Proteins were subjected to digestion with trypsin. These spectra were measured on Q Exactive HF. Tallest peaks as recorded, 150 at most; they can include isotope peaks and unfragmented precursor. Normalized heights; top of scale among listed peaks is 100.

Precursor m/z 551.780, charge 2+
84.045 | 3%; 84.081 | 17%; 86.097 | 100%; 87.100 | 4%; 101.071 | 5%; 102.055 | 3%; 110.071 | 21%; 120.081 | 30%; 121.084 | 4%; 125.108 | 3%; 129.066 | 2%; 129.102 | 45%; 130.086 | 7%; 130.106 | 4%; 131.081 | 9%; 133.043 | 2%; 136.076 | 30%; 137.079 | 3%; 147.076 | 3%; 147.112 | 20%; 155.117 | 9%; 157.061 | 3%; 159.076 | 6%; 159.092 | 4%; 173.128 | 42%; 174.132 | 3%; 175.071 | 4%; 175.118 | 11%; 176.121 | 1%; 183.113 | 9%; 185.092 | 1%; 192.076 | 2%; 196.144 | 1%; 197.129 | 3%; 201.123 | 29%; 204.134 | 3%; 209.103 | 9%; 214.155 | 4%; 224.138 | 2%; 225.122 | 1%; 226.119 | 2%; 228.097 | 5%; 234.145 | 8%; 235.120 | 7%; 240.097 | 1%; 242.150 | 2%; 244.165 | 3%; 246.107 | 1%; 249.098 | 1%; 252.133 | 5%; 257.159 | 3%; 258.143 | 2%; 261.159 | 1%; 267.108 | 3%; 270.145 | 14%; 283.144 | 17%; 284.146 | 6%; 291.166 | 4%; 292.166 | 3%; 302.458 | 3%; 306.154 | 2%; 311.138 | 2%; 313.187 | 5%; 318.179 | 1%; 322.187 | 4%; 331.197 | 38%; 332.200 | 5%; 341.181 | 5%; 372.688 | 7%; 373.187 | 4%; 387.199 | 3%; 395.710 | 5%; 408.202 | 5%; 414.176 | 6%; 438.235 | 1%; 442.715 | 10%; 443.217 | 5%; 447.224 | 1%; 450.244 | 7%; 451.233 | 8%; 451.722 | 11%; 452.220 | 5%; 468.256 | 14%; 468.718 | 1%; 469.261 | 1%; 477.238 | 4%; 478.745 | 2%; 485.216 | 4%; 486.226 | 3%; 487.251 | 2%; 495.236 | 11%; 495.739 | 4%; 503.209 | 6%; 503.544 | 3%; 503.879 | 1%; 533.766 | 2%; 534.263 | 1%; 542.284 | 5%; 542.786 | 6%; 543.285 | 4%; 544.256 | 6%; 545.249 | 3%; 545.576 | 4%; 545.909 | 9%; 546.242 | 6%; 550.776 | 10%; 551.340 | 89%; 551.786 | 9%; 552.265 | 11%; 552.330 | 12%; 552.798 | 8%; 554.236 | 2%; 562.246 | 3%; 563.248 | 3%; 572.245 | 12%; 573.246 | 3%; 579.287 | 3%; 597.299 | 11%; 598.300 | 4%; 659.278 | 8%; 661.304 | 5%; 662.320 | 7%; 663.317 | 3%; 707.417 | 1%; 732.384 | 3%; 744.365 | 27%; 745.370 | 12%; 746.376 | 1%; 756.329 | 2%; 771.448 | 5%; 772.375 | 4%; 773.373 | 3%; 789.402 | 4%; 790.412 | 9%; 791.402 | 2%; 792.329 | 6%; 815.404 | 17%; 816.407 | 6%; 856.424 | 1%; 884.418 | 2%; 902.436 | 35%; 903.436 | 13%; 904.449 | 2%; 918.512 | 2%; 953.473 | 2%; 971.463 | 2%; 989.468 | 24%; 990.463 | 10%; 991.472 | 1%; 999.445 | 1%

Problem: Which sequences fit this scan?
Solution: LSSAFEHPSK (99%)

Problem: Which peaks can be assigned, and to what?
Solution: 86.097 [immonium L/I] | 129.102 [y1-H2O] | 173.128 [a2] | 331.197 [y3] | 902.436 [y8] | 120.081 [immonium F] | 201.123 [b2] | 744.365 [y6] | 989.468 [y9] | 110.071 [immonium H] | 147.112 [y1] | 815.404 [y7] | 84.081 [immonium K-NH3] | 468.256 [y4] | 270.145 [b3-H2O] | 903.436 [y8 iso1] | 745.370 [y6 iso1] | 495.236 [y9 2+] | 451.722 [y8 2+] | 597.299 [y5] | 990.463 [y9 iso1] | 442.715 [y8-H2O 2+] | 131.081 [SA-CO internal] | 183.113 [b2-H2O] | 451.233 [y4-NH3] | 234.145 [y2] | 130.086 [y1-NH3] | 450.244 [y4-H2O] | 235.120 [HP internal] | 372.688 [y6 2+] | 816.407 [y7 iso1] | 414.176 [FEH internal] | 159.076 [SA internal] | 408.202 [y7 2+] | 228.097 [SSA-H2O internal] | 341.181 [b4-H2O] | 443.217 [y8-H2O 2+ iso1] | 313.187 [y3-H2O] | 452.220 [y8 2+ iso1] | 332.200 [y3 iso1] | 130.106 [y1-H2O iso1] | 175.071 [SS internal] | 598.300 [y5 iso1] | 87.100 [immonium L/I iso1] | 495.739 [y9 2+ iso1] | 121.084 [immonium F iso1] | 485.216 [AFEH internal] | 373.187 [y6 2+ iso1] | 102.055 [immonium E] | 84.045 [immonium E-H2O] | 267.108 [EH internal] | 147.076 [SS-CO internal] | 157.061 [SS-H2O internal] | 579.287 [y5-H2O] | 174.132 [a2 iso1] | 971.463 [y9-H2O] | 884.418 [y8-H2O] | 185.092 [PS internal] | 991.472 [y9 iso2] | 746.376 [y6 iso2] | 246.107 [SSA internal] | 469.261 [y4 iso1] | 249.098 [EH-H2O internal]